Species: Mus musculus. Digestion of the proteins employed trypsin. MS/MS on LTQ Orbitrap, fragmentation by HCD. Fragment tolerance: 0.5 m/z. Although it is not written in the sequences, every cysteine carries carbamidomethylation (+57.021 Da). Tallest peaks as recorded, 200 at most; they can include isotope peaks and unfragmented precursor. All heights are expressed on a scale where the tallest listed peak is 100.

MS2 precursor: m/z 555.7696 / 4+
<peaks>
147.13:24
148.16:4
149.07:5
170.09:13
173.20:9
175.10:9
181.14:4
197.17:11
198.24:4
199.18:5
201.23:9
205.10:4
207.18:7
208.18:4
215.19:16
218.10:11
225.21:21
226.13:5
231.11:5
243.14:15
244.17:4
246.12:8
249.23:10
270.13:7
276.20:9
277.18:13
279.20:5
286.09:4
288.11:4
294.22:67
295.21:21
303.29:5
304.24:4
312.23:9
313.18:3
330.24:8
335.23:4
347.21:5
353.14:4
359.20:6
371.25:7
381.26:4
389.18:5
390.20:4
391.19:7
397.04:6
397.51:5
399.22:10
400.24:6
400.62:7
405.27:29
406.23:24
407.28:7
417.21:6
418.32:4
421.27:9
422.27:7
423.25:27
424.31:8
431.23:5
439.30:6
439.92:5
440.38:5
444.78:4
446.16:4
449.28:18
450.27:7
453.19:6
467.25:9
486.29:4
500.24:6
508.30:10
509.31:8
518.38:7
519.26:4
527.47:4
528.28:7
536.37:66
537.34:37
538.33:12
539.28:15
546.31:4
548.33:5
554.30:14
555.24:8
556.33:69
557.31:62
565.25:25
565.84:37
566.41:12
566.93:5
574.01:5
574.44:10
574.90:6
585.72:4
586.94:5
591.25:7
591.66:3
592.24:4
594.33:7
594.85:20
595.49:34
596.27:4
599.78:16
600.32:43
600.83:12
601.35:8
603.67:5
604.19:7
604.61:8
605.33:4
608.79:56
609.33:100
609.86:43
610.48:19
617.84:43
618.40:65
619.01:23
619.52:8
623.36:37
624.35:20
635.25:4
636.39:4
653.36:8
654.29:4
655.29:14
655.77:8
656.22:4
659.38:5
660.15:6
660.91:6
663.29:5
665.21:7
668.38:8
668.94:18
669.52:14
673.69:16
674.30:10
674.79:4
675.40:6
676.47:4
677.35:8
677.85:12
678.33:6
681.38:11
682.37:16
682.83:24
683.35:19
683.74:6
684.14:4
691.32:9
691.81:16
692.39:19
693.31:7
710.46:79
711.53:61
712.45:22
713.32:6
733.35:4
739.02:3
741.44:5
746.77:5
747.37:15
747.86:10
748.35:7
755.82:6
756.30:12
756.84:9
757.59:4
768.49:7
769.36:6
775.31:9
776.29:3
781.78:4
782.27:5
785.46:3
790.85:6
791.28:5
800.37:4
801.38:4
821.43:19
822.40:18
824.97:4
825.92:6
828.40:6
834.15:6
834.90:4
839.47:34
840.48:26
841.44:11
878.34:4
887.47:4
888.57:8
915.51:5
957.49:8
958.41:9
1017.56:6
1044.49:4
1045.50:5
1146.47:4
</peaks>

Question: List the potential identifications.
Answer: ELSHSPPRENSFESSLEFK
Reliability: 0.99

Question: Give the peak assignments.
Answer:
* 147.13 = y1
* 215.19 = a2
* 243.14 = b2
* 276.20 = y2-H2O
* 277.18 = y2-NH3
* 294.22 = y2
* 312.23 = b3-H2O or y5++
* 330.24 = b3
* 405.27 = y3-H2O
* 423.25 = y3
* 424.31 = y3 iso1
* 449.28 = b4-H2O
* 450.27 = b4-H2O iso1
* 467.25 = b4
* 508.30 = b9-H2O++
* 536.37 = y4
* 574.44 = b10++
* 600.32 = b16+++
* 608.79 = b11-H2O++
* 617.84 = b11++
* 623.36 = y5
* 682.37 = b12-H2O++
* 691.32 = b12++
* 692.39 = y6-H2O or b18+++
* 710.46 = y6
* 821.43 = y7-H2O
* 839.47 = y7